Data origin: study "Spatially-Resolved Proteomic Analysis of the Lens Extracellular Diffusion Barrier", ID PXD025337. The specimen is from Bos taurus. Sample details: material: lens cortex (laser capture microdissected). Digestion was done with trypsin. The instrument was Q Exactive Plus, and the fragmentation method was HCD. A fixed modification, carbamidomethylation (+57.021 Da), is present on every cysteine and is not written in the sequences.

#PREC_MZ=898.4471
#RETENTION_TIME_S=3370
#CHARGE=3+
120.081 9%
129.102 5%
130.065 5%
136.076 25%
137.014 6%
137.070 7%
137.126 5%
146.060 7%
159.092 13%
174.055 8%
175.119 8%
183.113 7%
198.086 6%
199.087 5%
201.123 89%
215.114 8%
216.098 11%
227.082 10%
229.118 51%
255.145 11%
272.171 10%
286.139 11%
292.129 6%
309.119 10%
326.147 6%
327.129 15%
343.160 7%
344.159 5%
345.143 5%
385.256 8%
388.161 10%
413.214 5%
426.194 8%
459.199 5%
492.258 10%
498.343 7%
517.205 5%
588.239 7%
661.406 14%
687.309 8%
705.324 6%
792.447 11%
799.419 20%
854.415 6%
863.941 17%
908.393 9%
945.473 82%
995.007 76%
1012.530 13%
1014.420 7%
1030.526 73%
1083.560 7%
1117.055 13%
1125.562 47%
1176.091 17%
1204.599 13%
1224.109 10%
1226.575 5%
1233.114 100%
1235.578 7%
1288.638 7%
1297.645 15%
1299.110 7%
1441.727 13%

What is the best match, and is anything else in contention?
VEGGTW[Trp->Kynurenin]AVYERPNFAGYMYILPR
Assignment confidence: 0.90
Runners-up: none

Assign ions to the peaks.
{"imm. F": 120.08, "imm. Y": 136.08, "imm. W": 159.09, "y1": 175.12, "internal-GGT-18": 198.09, "a2": 201.12, "internal-GGT": 216.10, "b2": 229.12, "y2-17": 255.15, "y2": 272.17, "b3": 286.14, "internal-TW[Trp->Kynurenin]": 292.13, "b4": 343.16, "internal-EGGT": 345.14, "y3": 385.26, "b5-18": 426.19, "y4": 498.34, "y5": 661.41, "b7-18": 687.31, "b7": 705.32, "y6": 792.45, "y13(2+)": 799.42, "y14(2+)": 863.94, "y15(2+)": 945.47, "y16(2+)": 995.01, "y8": 1012.53, "y17(2+)": 1030.53, "y9": 1083.56, "y18-17(2+)": 1117.06, "y18(2+)": 1125.56, "y19(2+)": 1176.09, "y20(2+)": 1204.60, "y21-18(2+)": 1224.11, "y21(2+)": 1233.11, "b11-17": 1235.58, "y22-18(2+)": 1288.64, "y22(2+)": 1297.65, "y12": 1441.73}

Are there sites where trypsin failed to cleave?
No missed sites.